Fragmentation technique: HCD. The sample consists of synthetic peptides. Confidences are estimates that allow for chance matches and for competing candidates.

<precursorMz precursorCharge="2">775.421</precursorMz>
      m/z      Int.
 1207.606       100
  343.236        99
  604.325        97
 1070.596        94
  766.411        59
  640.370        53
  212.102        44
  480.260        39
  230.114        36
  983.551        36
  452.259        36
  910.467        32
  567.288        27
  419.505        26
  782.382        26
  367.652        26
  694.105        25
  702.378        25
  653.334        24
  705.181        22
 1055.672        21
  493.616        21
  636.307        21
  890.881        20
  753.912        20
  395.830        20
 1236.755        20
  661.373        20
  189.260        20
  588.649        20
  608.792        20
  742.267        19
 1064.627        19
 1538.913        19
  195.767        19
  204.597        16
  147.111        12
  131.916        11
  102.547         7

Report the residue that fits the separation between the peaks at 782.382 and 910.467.
gap=128.085; residue=lysine (K); residue mass=128.095

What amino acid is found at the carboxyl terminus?
The residue is lysine (K).

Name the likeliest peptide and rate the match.
GTALHSSQKPAEPVK - very high, 99%

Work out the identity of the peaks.
147.11 = y1 +K, 343.24 = y3 +PV, 640.37 = y6 +PAE, 983.55 = y9 +SQK, 1070.60 = y10 +S, 604.33 = y11²⁺ +H, 230.11 = b3 +GTA, 480.26 = b5 +LH, 567.29 = b6 +S, 782.38 = b8 +SQ, 910.47 = b9 +K, 1207.61 = b12 +PAE, 702.38 = b14²⁺ +PV, 212.10 = b3-H2O, 636.31 = b7-H2O, 452.26 = a5, 766.41 = prec-H2O²⁺

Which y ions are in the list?
y1, y3, y6, y9, y10 and y11.

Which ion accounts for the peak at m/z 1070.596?
The ion at m/z 1070.596 is y10, corresponding to the last 10 residues (SSQKPAEPVK), charge 1+.

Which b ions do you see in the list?
b3, b5, b6, b8, b9, b12 and b14.